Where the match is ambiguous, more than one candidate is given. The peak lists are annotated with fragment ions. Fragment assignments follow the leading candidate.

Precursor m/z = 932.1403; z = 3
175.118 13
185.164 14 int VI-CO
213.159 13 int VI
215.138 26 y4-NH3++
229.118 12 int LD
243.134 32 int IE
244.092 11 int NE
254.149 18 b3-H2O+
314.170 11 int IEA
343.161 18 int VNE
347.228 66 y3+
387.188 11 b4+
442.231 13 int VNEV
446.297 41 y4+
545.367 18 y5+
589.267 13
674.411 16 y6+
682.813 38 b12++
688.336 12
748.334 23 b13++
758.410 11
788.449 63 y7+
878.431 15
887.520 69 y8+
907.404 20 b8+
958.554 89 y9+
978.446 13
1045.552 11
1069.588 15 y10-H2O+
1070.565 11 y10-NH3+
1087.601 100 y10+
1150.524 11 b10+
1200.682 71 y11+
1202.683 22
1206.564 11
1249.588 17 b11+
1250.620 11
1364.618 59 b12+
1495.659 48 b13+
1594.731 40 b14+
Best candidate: GTLDYEDLKDVDMVIEAVNEVVSLK
Conf.: 0.99
PTMs: none
Calculated mass: 2793.3994 Da
Precursor error: -0.1 ppm
Cleavages seen: 15 of 24
Observed mass: 2793.399 Da

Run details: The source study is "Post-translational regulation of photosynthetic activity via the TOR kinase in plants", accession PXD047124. Biological source: Nicotiana benthamiana. The sample: material: leaf; treatment: biotin labelling; time: 30 min; extract: streptavidin enrichment of biotinylated proteins. Peptides were generated by digestion with trypsin. Data were collected with HCD fragmentation on Q Exactive.